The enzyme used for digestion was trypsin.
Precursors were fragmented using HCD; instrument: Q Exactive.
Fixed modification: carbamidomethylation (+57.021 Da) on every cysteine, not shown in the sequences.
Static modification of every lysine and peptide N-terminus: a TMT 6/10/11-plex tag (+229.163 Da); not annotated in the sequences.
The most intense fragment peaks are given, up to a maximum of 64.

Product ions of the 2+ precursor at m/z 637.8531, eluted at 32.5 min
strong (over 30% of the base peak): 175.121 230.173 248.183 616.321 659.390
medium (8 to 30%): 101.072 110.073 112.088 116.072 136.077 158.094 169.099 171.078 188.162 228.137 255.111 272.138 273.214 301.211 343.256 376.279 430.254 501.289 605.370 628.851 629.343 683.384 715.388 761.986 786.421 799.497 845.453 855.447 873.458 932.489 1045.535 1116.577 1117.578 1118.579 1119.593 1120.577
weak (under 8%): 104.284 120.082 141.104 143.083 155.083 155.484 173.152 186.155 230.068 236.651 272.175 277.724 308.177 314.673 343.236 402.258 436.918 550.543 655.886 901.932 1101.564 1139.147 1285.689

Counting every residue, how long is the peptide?
The peptide has 10 residues.

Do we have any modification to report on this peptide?
The answer is no.

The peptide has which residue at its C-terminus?
R, that is, arginine.

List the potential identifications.
1) AEADVASLNR: 0.99

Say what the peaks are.
112.088 R-NH3 immonium | 158.094 y1-NH3 | 175.121 y1 | 230.173 tag ion | 272.138 y2-NH3 | 273.214 a1 | 301.211 b1 | 402.258 a2 | 430.254 b2 | 501.289 b3 | 616.321 b4 | 628.851 precursor-H2O 2+ | 629.343 precursor-NH3 2+ | 659.390 y6 | 715.388 b5 | 786.421 b6 | 845.453 y8 | 855.447 b7-H2O | 873.458 b7

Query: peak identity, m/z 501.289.
m/z 501.289 is labelled b3, which refers to the first 3 residues (AEA), charge 1+.

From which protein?
Tropomyosin beta chain (Tpm2, P58774, Mus musculus), residues 81 to 90 (not unique: other genes encoding it, 1).

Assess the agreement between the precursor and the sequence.
A theoretical m/z of 637.8487 puts the error at +6.8 ppm.